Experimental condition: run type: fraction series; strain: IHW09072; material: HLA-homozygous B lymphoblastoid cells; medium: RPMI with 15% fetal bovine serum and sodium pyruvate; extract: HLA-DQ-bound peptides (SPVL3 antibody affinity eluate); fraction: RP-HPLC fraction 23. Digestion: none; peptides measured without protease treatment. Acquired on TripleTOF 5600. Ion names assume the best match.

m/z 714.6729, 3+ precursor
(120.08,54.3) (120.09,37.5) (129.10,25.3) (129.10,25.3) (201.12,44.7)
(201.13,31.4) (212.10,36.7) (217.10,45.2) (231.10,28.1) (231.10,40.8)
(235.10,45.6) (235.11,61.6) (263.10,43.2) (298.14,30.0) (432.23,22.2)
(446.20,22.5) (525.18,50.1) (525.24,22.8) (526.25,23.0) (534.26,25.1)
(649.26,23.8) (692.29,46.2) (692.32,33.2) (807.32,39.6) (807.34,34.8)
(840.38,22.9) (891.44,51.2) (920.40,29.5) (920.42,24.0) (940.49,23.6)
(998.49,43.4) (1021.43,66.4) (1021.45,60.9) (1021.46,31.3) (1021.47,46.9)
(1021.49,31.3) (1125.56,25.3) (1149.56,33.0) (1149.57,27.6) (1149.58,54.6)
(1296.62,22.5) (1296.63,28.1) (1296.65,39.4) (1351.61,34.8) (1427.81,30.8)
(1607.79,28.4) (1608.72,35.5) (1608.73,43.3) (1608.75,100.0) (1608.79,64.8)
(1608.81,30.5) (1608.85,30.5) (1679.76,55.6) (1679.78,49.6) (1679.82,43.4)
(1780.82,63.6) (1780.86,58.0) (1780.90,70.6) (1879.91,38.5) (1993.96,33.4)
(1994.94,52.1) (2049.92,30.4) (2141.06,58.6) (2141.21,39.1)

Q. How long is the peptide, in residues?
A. 18 amino acid residues.

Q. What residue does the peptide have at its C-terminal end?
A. E = glutamate.

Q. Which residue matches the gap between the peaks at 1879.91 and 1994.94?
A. Gap of 115.03 observed, consistent with residue mass 115.03 for aspartate (D).

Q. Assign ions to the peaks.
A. y_5 692.29, y_6 807.32, y_7 920.42, y_8 1021.46, y_9 1149.56, y_10 1296.62, y_13 1608.75, y_14 1679.82, y_15 1780.86, b_2 263.10, b_5 534.26, b_16 1879.91, b_16++ 940.49, b_17 1994.94, a_2 235.10, immonium F 120.08

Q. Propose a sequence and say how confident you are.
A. FDVTAPNTFKTLDSWRDE (99%)

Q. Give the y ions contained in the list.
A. y5, y6, y7, y8, y9, y10, y13, y14 and y15.

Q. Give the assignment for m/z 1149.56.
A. m/z 1149.56, ion y_9, the last 9 residues (KTLDSWRDE), charge 1+.

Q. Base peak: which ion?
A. The m/z 1608.75 peak is y_13, meaning the last 13 residues (PNTFKTLDSWRDE), charge 1+.

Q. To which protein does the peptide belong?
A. Ras-related protein Rab-7a (RAB7A, P51149), residues 88 to 105.